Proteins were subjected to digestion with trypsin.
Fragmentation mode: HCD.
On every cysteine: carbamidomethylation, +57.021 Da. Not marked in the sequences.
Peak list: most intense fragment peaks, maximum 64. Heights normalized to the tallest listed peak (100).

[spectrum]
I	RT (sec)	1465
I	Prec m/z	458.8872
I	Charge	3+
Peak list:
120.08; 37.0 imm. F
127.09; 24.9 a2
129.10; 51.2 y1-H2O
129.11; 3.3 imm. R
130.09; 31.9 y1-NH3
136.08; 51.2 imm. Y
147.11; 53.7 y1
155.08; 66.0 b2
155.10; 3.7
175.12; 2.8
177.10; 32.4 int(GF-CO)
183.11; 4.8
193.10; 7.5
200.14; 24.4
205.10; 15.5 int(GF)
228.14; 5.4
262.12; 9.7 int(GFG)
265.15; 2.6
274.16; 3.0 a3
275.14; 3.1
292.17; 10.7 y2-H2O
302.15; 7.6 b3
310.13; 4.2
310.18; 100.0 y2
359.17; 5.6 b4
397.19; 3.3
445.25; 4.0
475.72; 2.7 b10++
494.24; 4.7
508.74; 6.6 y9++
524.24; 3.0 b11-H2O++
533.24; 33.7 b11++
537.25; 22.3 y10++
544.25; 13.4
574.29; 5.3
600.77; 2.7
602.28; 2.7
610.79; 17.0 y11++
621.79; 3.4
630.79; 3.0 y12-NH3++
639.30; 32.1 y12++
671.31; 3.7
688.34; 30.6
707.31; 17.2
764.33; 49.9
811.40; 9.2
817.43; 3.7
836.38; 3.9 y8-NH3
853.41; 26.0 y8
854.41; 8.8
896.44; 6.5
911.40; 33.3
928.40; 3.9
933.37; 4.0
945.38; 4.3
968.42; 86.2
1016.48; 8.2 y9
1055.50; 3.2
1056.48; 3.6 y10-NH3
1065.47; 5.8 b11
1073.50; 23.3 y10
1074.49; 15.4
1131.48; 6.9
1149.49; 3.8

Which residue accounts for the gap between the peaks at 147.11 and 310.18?
Peak-to-peak difference 163.07; matches tyrosine (Y), residue mass 163.06.

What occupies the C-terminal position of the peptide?
K (lysine).

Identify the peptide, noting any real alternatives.
  PGFGYGGRASDYK	0.99

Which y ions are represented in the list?
y1, y2, y8, y9, y10, y11 and y12.

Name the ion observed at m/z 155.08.
For m/z 155.08, the assignment is b2: the first 2 residues (PG), charge 1+.